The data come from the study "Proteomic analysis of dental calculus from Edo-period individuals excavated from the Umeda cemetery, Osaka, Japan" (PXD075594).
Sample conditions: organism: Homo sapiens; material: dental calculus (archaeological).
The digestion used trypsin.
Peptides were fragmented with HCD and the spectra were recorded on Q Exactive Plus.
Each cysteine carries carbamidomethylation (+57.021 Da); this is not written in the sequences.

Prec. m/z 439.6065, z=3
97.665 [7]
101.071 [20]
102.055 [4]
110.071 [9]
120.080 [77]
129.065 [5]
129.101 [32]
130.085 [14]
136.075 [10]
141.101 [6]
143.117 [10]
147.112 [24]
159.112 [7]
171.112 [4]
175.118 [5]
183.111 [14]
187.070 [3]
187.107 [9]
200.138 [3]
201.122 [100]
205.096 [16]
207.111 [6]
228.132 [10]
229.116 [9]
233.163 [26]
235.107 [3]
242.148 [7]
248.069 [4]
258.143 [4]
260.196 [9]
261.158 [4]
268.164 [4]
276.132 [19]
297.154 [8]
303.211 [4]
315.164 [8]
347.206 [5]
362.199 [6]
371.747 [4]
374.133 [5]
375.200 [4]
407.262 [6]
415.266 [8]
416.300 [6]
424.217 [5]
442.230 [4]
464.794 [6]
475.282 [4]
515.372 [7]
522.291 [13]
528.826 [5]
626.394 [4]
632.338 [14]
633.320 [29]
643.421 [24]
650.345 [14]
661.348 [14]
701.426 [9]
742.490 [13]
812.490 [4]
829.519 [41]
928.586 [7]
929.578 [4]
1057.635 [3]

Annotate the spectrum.
101.071  Imm-Q
120.080  Imm-F
129.101  y1-H2O
130.085  y1-NH3
147.112  y1
200.138  y3-NH3 2+
228.132  int(GAV)
233.163  a2
258.143  int(AVS)
261.158  b2
276.132  int(FGA)
297.154  int(SVQ-H2O)
303.211  y2
315.164  int(SVQ)
371.747  y6 2+
375.200  int(FGAV)
415.266  y7 2+
416.300  y3
464.794  y8 2+
528.826  y10 2+
626.394  y5-NH3
643.421  y5
742.490  y6
812.490  y7-NH3
829.519  y7
928.586  y8

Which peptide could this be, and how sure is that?
IFGAVSVQVLRK
Probability: 0.99

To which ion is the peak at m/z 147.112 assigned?
The identity of the m/z 147.112 peak is y1: the last residue (K), charge 1+.

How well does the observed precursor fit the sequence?
Computed m/z 439.6065, giving 0.0 ppm error.